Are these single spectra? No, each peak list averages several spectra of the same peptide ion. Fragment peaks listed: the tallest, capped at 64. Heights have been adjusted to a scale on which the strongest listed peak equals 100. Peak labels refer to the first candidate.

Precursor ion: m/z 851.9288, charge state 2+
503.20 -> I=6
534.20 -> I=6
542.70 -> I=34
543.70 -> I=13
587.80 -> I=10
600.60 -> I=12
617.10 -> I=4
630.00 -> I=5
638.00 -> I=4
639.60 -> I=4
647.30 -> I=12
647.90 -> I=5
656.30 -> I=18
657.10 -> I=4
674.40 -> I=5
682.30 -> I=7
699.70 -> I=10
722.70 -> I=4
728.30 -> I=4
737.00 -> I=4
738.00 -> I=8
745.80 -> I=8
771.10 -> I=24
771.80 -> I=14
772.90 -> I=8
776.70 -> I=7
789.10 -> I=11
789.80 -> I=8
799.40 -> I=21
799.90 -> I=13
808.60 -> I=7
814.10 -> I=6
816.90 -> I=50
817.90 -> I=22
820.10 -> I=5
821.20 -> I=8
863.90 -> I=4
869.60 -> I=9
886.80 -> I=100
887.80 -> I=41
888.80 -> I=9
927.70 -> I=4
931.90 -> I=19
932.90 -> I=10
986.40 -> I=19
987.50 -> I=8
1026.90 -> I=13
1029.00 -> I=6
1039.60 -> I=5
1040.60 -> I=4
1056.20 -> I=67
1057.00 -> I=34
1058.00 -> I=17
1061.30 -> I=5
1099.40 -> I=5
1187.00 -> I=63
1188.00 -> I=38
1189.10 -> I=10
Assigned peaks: 542.70 [y5], 771.80 [y7 +DN], 886.80 [y8 +D], 639.60 [y6-NH3], 799.90 [b8-H2O], 789.80 [a8], 543.70 [y5 iso1], 772.90 [y7 iso1], 887.80 [y8 iso1]
Call: LAMTVMAVDDNPANLK, probability 90%
Mods: none
Chemical formula: C72H123N19O24S2
Explained intensity: 27%
Cleavages seen: 3 of 15
From protein: Signal transduction histidine-protein kinase BarA (barA, P0AEC5)
Species: Escherichia coli
Residues the ladder does not order: L1-V8, D10-N11, P12-K16

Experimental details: Origin (species): Escherichia coli. Fragmentation used: CID. Fragment masses are of low resolution, good to about 0.5 m/z.